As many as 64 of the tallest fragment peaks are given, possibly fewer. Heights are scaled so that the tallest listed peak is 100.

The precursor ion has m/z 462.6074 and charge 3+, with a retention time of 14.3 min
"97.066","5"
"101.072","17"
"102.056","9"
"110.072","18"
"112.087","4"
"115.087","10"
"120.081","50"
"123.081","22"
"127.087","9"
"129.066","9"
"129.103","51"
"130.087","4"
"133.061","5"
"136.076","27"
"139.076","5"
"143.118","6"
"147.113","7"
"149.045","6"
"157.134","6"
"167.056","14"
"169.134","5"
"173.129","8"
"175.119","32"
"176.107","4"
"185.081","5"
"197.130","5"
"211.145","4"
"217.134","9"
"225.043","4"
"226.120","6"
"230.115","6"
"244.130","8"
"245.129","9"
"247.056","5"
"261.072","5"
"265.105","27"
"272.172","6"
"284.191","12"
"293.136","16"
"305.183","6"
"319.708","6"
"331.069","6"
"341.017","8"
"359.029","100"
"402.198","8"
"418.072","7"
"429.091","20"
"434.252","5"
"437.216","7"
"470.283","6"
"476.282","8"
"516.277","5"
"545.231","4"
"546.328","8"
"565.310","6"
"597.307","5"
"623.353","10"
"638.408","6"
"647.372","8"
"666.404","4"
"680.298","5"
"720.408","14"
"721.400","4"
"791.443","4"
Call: KRNPVAPFITSR
Confidence: 0.90
Not ruled out: -
Modifications: none | Chemical formula: C62H104N20O16 | Calculated monoisotopic mass: 1384.7939 Da | Intensity explained: 19% | Cleavages seen: 5 of 11 | From protein: DNA topoisomerase 1 (topA, A0A0K2G8P4) | Taxon: Nitrospira moscoviensis | Order not shown by the fragments: K1-V5, I9-S11
Fragment ions: [(175.119, "y_1"), (476.282, "y_4"), (623.353, "y_5"), (720.408, "y_6"), (791.443, "y_7"), (666.404, "b_6"), (245.129, "y_2-NH3"), (638.408, "a_6"), (112.087, "immonium R-NH3"), (120.081, "immonium F")]

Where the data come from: Species: Nitrospira moscoviensis. Experimental condition: strain: M-1; genome: NZ_CP011801.1; material: cells; medium: NOB mineral salts medium with nitrite; setting: membrane bioreactor, steady state; extract: membrane protein fraction (DDM solubilised). Proteins were proteolysed with trypsin. Measured on Q Exactive.